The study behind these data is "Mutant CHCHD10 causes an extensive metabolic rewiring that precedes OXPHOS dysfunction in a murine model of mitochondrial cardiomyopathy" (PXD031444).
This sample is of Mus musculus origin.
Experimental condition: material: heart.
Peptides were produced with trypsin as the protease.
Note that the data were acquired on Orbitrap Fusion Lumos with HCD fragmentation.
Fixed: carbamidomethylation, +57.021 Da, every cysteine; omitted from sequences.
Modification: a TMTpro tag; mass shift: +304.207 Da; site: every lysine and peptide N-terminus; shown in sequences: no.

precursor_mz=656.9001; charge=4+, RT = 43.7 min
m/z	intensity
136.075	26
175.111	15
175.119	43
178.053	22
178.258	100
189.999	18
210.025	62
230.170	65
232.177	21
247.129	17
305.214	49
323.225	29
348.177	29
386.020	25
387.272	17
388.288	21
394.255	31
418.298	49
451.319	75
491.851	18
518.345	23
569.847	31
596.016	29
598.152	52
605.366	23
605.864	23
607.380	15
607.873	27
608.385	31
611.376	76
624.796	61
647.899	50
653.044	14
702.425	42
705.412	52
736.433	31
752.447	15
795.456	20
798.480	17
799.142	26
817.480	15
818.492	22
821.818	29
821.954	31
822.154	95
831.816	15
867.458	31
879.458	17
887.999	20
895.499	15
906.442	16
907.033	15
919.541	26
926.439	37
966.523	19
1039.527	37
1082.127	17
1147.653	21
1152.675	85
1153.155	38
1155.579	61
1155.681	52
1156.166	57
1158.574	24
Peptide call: LKGQADYEEVKK, firm, 99%
Molecular formula: C94[13C]28H202N20[15N]8O33
Monoisotopic mass: 2623.5691 Da
Precursor error: +0.8 ppm
Share of listed intensity explained: 21%
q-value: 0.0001
Taxon: Mus musculus
Order not shown by the fragments: G3-Q4, A5-D6, Y7-E9, V10-K11
Annotation: 611.376: b6++; 451.319: y1; 418.298: b1; 305.214: intact tag; 702.425: y6++; 821.954: b9++; 736.433: y11+++; 136.075: immonium Y; 518.345: b4++; 887.999: y10++; 795.456: y8++; 491.851: y3++